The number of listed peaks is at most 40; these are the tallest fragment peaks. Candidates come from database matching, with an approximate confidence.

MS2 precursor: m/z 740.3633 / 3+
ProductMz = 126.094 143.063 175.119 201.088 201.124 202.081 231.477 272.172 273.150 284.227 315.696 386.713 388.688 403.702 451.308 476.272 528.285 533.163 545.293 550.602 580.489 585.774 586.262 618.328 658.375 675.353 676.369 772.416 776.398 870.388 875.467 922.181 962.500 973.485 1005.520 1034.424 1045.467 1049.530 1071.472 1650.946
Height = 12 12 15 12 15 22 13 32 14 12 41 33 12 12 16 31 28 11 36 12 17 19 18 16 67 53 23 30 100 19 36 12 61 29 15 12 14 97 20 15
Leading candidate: [iTRAQ8plex]-GNS[Phospho]INSNVSSVTFQQPR [99%]
PTMs: an iTRAQ 8-plex tag on the N-terminus and phosphorylation on S3; Monoisotopic mass: 2218.0686 Da; Error: -0.3 ppm; Matched intensity: 65%; Bond coverage: 11 of 16; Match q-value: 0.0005; Source protein: HSF-type DNA-binding domain-containing protein (PHATRDRAFT_42824, B7FPP2); Protein's organism: Phaeodactylum tricornutum; Residues whose order the peaks leave open: G1-N2, S3-N5, S6-N7
Peak assignments: {"175.12": "y1", "201.12": "internal VT", "202.08": "internal NS", "272.17": "y2", "476.27": "b2", "528.29": "y4", "545.29": "b3-H3PO4", "658.38": "b4-H3PO4", "675.35": "y5", "772.42": "b5-H3PO4", "776.40": "y6", "870.39": "b5", "875.47": "y7", "962.50": "y8", "973.49": "b7-H3PO4", "1049.53": "y9", "1071.47": "b7"}

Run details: Sample species: Phaeodactylum tricornutum. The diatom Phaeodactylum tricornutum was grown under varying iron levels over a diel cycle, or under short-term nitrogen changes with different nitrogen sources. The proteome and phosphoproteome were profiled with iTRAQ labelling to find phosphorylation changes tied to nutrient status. Recorded for this sample: material: cells. The protease used was trypsin. Source instrument: LTQ Orbitrap Velos.